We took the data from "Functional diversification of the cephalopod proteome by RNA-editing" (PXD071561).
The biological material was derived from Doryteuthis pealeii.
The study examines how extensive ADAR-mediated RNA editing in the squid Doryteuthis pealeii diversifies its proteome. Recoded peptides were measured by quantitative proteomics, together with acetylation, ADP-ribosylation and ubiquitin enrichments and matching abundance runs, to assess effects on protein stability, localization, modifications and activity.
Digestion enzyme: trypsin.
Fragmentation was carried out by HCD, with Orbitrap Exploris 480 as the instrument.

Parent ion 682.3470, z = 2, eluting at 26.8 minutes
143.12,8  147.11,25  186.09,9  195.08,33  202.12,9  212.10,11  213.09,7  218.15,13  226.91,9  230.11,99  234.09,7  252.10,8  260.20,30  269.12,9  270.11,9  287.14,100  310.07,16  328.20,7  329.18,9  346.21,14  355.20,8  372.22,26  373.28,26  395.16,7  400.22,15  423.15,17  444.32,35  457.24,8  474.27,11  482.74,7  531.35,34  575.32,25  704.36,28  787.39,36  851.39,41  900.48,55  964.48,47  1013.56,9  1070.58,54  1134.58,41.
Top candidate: TQGIIM[Oxidation]ETQQAK
Estimated probability: 0.99
Alternatives: n/a
Modifications: oxidation on M6
Monoisotopic mass: 1362.6813 Da
Precursor error: -1.4 ppm
Share of listed intensity explained: 75%
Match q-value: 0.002
Source protein: Syntaxin (O46345)
Observed mass: 1362.679 Da
Ions assigned: 147.11 = y1; 218.15 = y2; 346.21 = y3; 474.27 = y4; 575.32 = y5; 704.36 = y6; 851.39 = y7; 964.48 = y8; 482.74 = y8 2+; 1134.58 = y10; 230.11 = b2; 287.14 = b3; 400.22 = b4; 328.20 = y3-H2O; 329.18 = y3-NH3; 457.24 = y4-NH3; 787.39 = y7-CH4SO; 900.48 = y8-CH4SO; 1013.56 = y9-CH4SO; 1070.58 = y10-CH4SO; 212.10 = b2-H2O; 213.09 = b2-NH3; 269.12 = b3-H2O; 270.11 = b3-NH3; 202.12 = a2; 372.22 = a4; 186.09 = int. QG